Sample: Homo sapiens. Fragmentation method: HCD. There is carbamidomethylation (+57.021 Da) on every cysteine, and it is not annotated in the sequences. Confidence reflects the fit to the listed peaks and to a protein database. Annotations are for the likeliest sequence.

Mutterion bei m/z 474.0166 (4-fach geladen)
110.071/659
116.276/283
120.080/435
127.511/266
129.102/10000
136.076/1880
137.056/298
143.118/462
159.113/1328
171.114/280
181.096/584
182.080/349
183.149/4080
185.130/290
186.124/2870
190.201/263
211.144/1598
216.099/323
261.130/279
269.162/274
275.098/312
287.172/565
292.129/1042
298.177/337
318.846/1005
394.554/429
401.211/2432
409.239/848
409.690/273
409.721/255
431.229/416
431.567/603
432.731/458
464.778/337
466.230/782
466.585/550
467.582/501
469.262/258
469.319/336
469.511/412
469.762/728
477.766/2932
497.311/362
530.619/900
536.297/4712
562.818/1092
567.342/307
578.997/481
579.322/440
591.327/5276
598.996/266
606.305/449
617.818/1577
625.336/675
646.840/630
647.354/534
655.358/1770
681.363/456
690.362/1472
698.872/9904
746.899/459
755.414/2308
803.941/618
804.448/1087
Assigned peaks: 409.239 -> y8++, 477.766 -> y9++, 318.846 -> y9+++, 562.818 -> y11++, 591.327 -> y12++, 394.554 -> y12+++, 655.358 -> y13++, 698.872 -> y14++, 755.414 -> y15++, 803.941 -> y16++, 536.297 -> y16+++, 578.997 -> y17+++, 287.172 -> b3+, 497.311 -> b5+, 646.840 -> y13-NH3++, 690.362 -> y14-NH3++, 746.899 -> y15-NH3++, 269.162 -> b3-H2O+, 469.511 -> p-H2O++++, 469.762 -> p-NH3++++, 143.118 -> GI-CO internal, 171.114 -> GI internal, 183.149 -> PI-CO internal, 186.124 -> GK internal, 211.144 -> PI internal, 216.099 -> SQ internal, 298.177 -> PIS internal, 110.071 -> immonium H, 804.448 -> y16++ M+1
Peptide call: TGKPISQGGIHGRISATGR (prob. 99%)
Modified residues: none
Monoisotopic mass: 1892.0340 Da
Matched intensity: 61%
Observed mass: 1892.037 Da
Order not shown by the fragments: T1-G2, G9-I10, G12-R19